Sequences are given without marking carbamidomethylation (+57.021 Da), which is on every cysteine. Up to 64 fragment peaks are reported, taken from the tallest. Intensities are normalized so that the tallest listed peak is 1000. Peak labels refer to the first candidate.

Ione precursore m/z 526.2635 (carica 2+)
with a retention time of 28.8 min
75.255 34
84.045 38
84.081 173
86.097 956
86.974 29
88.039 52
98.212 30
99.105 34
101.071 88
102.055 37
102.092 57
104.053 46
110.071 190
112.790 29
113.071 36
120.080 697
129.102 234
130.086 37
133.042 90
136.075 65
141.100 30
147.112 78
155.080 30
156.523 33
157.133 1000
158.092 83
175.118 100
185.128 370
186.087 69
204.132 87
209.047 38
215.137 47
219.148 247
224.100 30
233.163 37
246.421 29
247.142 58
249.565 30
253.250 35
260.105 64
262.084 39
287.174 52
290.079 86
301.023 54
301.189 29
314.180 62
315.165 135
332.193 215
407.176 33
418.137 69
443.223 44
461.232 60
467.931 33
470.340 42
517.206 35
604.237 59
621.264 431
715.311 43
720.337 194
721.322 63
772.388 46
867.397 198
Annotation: {"84.045": "imm. E-18", "84.081": "imm. K-17", "86.097": "imm. L/I", "101.071": "imm. Q", "102.055": "imm. E", "120.080": "imm. F", "129.102": "y1-18", "130.086": "y1-17", "133.042": "imm. C(cam)", "147.112": "y1", "157.133": "a2", "158.092": "internal QG-28", "185.128": "b2", "186.087": "internal QG", "204.132": "y2", "219.148": "internal FV-28", "247.142": "internal FV", "260.105": "internal VC", "262.084": "internal CE-28", "290.079": "internal CE", "314.180": "b3-18", "315.165": "y3-17", "332.193": "b3", "418.137": "internal CEQ", "443.223": "y4-18", "461.232": "y4", "517.206": "internal VCEQ", "604.237": "y5-17", "621.264": "y5", "720.337": "b6", "867.397": "y7"}
Leading candidate: AIFVCEQGK (confidence 99%)
Mods: only the fixed ones | Chemical formula: C46H74N12O14S | Precursor mass error: -4.2 ppm | Share of listed intensity explained: 81% | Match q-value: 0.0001 | Source protein: Phosphoglucosamine mutase (glmM, A0A0K2GC66) | Organism: Nitrospira moscoviensis | Residues the ladder does not order: A1-I2

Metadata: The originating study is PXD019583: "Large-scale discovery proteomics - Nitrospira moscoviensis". Organism(s): Nitrospira moscoviensis. Recorded for this sample: run type: fraction series; strain: M-1; genome: NZ_CP011801.1; material: cells; medium: NOB mineral salts medium with nitrite; setting: membrane bioreactor, steady state; extract: soluble protein fraction, high pH reversed-phase fractionated; fraction: high pH fraction 4. Proteins were cut into peptides with trypsin. Mass spectrometer: Q Exactive.